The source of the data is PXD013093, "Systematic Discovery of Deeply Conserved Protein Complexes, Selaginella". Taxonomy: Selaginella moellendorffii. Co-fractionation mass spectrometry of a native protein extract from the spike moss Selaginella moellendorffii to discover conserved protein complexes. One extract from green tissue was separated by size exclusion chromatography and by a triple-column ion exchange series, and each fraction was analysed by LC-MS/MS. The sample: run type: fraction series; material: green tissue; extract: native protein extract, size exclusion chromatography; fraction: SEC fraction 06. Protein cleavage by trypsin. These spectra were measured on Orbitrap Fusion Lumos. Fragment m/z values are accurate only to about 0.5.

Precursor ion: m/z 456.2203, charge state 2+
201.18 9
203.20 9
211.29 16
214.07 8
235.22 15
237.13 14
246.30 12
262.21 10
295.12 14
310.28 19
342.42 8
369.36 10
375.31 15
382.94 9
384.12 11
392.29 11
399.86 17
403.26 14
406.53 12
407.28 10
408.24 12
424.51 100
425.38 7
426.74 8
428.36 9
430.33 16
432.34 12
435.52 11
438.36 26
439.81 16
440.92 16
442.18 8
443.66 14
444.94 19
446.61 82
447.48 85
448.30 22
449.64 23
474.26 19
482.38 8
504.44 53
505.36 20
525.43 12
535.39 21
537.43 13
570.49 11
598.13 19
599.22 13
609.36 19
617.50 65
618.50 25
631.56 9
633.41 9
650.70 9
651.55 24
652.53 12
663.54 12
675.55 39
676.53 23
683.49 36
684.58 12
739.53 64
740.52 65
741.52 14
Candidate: M[+15.9949]M[+15.9949]LELSR (prob. 0.98)
Modified residues: oxidation on M1 and oxidation on M2; Error: +0.9 ppm; Intensity explained: 22%; Backbone bonds with an ion: 4 of 6; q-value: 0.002; Order not fixed by the main ion series: S6-R7
Peaks accounted for: y(2) 262.21, b(2) 295.12, y(3) 375.31, b(3) 408.24, parent-H2O++ 447.48, y(4) 504.44, y(4) isotope 505.36, y(5) 617.50, y(5) isotope 618.50